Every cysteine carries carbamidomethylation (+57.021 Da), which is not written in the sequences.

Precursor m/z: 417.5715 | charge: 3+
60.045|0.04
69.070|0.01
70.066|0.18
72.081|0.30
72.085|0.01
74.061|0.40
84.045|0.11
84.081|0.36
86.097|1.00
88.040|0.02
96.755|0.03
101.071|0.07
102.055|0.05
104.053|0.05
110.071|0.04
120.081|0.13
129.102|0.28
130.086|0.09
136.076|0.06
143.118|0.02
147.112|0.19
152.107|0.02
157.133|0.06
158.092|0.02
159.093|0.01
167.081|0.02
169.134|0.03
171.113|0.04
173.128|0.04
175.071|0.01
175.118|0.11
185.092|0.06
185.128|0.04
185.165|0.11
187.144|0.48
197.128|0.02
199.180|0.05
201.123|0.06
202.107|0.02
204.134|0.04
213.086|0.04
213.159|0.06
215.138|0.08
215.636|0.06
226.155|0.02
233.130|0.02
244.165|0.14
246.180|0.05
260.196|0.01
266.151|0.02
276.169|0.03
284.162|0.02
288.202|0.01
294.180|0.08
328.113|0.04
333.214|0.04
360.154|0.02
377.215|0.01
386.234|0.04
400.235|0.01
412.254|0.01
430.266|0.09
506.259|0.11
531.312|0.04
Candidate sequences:
#1 KFTETLTPSVK, very high, 99%
Modified residues: none
Elemental formula: C57H95N13O18
Explained intensity: 75%
Bond coverage: 8 of 10
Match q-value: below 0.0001
Stretches of unproven order: K1-F2, T5-L6
Fragment matches: 60.045: imm(S), 70.066: imm(P), 72.081: imm(V), 74.061: y1++, 84.045: imm(E-H2O), 84.081: imm(K-NH3), 86.097: imm(L/I), 102.055: imm(E), 120.081: imm(F), 129.102: y1-H2O, 130.086: y1-NH3, 147.112: y1, 167.081: internal-PS-H2O, 185.092: internal-PS, 187.144: internal-TL-CO, 197.128: internal-TL-H2O, 215.138: internal-TL, 215.636: y4++, 246.180: y2, 266.151: internal-PSV-H2O, 276.169: b2, 284.162: internal-PSV, 333.214: y3, 377.215: b3, 412.254: y4-H2O, 430.266: y4, 506.259: b4, 531.312: y5

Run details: This one is from Trichoplax sp. H2. The sample was digested using trypsin. These are HCD spectra acquired on Q Exactive.